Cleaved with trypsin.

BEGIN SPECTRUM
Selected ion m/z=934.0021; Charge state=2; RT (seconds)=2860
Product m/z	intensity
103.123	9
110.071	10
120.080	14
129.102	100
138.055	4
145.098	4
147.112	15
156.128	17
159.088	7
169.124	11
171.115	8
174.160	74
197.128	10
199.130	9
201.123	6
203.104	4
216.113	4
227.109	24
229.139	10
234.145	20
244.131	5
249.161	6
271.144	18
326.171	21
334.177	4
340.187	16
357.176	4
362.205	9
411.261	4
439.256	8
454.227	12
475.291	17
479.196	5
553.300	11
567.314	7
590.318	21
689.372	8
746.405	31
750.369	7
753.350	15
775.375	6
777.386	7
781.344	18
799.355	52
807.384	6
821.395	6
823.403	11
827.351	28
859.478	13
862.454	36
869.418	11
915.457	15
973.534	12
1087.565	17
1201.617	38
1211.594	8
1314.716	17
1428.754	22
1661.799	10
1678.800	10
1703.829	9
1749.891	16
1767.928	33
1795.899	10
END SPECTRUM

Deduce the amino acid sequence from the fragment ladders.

The precursor at m/z 934.0021 with charge 2+ has a neutral mass of 1865.990 Da.

Stepping through the y ions from the C-terminus, beginning from water plus a proton (19.018):
y1 147.112: +128.094 = K
y2 234.145: +87.033 = S
y3 362.205: +128.060 = Q
y4 475.291: +113.086 = L/I
y5 590.318: +115.027 = D
y6 689.372: +99.054 = V
y7 746.405: +57.033 = G
y8 859.478: +113.073 = L/I
y9 973.534: +114.056 = N
y10 1087.565: +114.031 = N
y11 1201.617: +114.052 = N
y12 1314.716: +113.099 = L/I
y13 1428.754: +114.038 = N
y 1767.928: +339.174 = a gap (residues unknown)
Last y ion to MH+: 99.07 = V

From a start of one proton (1.007), the b ions read from the N-terminal end:
b2 197.128: +196.121 = a gap that may be P + V (this step gives no order)
b3 326.171: +129.043 = E
b4 439.256: +113.085 = L/I
b5 553.300: +114.044 = N

The complement of y 1767.928 lies 97.05 from b 197.128: P

We match the spectrum to VPELNLNNNLGVDLQSK, calculated mass 1865.985 Da. Caveat: nothing in these steps tells L from I.

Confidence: very high, 99%
Peak assignments: 147.112: y1 | 234.145: y2 | 362.205: y3 | 475.291: y4 | 590.318: y5 | 689.372: y6 | 746.405: y7 | 859.478: y8 | 973.534: y9 | 1087.565: y10 | 1201.617: y11 | 1314.716: y12 | 1428.754: y13 | 1767.928: y16 | 197.128: b2 | 326.171: b3 | 439.256: b4 | 553.300: b5 | 129.102: y1-18 | 1749.891: y16-18 | 411.261: a4 | 340.187: int PEL | 357.176: int ELN | 454.227: int PELN | 567.314: int PELNL